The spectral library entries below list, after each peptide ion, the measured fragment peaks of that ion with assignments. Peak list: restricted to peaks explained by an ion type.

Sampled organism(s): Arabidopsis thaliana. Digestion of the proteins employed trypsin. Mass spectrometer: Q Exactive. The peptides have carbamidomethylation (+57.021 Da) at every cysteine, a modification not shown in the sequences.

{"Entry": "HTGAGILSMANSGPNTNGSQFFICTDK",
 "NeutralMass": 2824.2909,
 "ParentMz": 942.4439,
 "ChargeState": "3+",
 "mz": [129.104,130.087,147.114,212.104,216.099,239.115,262.141,269.128,295.144,313.153,360.198,363.189,367.174,377.114,424.197,505.210,509.285,519.268,523.222,537.280,622.373,632.354,636.306,650.366,719.392,737.402,783.375,805.870,806.371,814.876,834.872,850.432,868.444,921.460,930.444,939.473,1041.477,1053.521,1058.511,1122.540,1140.544,1145.532,1179.565,1197.575,1202.555,1316.604,1400.635,1417.644,1628.732],
 "intensity": [4,4,8,15,5,19,17,4,8,4,8,26,5,4,5,5,10,11,100,28,4,10,39,35,22,21,35,10,15,15,3,15,19,8,36,27,8,19,14,9,17,10,15,34,34,21,4,10,10],
 "label": ["y1-H2O","y1-NH3","y1","internal PN","internal NT","b2","y2","internal GPN","internal FF","internal PNT","b8-H2O++","y3","b4","internal CTD","b5","y4-H2O","a6","b6-H2O","y4","b6","a7","b7-H2O","y5","b7","b8-H2O","b8","y6","y14-H2O++","y14-NH3++","y14++","y15-NH3++","b9-H2O","b9","b10-H2O","y7","b10","y8-NH3","b11","y8","b12-H2O","b12","y9","b13-H2O","b13","y10","y11","y12-NH3","y12","y14"]}
Probability: 0.99

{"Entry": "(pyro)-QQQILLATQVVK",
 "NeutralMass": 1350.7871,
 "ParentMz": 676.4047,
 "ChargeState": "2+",
 "mz": [129.103,130.087,147.113,200.140,212.104,222.088,228.136,230.115,240.099,246.181,257.126,283.141,301.152,329.184,340.164,345.252,351.131,368.158,400.220,453.247,456.284,473.309,481.243,547.852,574.359,594.326,612.376,645.396,707.413,758.480,871.566,984.648],
 "intensity": [5,5,8,1,4,7,2,2,29,7,6,1,5,4,5,6,10,100,7,21,2,4,38,4,18,12,2,33,2,34,37,7],
 "label": ["y1-H2O","y1-NH3","y1","internal QV-CO","a2","b2-H2O","internal QV","internal TQ","b2","y2","internal QQ","internal ATQ-H2O","internal ATQ","internal TQV","a3","y3","b3-NH3","b3","internal ATQV","a4","y4-NH3","y4","b4","y10-H2O++","y5","b5","y11-NH3++","y6","b6","y7","y8","y9"]}
Probability: 0.99

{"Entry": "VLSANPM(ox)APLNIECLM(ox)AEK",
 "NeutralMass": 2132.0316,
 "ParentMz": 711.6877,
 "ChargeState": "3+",
 "mz": [129.103,130.087,147.114,185.166,213.160,282.182,304.165,316.135,325.189,347.194,430.234,485.273,494.228,526.272,607.312,703.344,767.341,783.373,800.402,832.391,878.381,896.391,945.469,1009.477,1123.507,1333.641],
 "intensity": [60,32,55,65,40,10,35,49,33,19,10,25,32,10,21,36,56,10,54,100,10,67,17,26,35,23],
 "label": ["y1-H2O","y1-NH3","y1","a2","b2","b3-H2O","y5++","internal PM(ox)A","internal PLN","y3","y4-CH4SO","b5","y4","internal PM(ox)APL","y5","y6-CH4SO","y6","b8-NH3","b8","y7-CH4SO","y7-H2O","y7","y8-CH4SO","y8","y9","y11"]}
Probability: 0.99

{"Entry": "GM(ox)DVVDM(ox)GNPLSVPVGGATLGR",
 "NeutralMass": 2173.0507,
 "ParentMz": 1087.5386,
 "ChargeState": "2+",
 "mz": [175.119,205.065,232.141,263.070,320.093,345.226,355.162,391.165,419.161,434.134,446.273,454.234,490.235,500.215,518.229,574.333,615.247,631.355,730.426,809.464,810.456,827.478,887.357,926.548,934.334,951.358,1013.580,1126.676,1205.694,1223.717,1337.758,1394.768,1477.822,1656.841],
 "intensity": [2,2,5,2,10,1,2,9,6,1,4,1,2,1,1,4,1,11,1,2,2,100,4,14,2,2,16,1,1,43,6,9,1,5],
 "label": ["y1","b2","y2","internal M(ox)D","b3","y3","b4-CH4SO","a4","b4","internal DM(ox)GN","y4","b5-CH4SO","a5","b5-H2O","b5","y6","b6-H2O","y7","y8","y9-H2O","y9-NH3","y9","b9-CH4SO","y10","b9-NH3","b9","y11","y12","y13-H2O","y13","y14","y15","y16-CH4SO","y17"]}
Probability: 0.99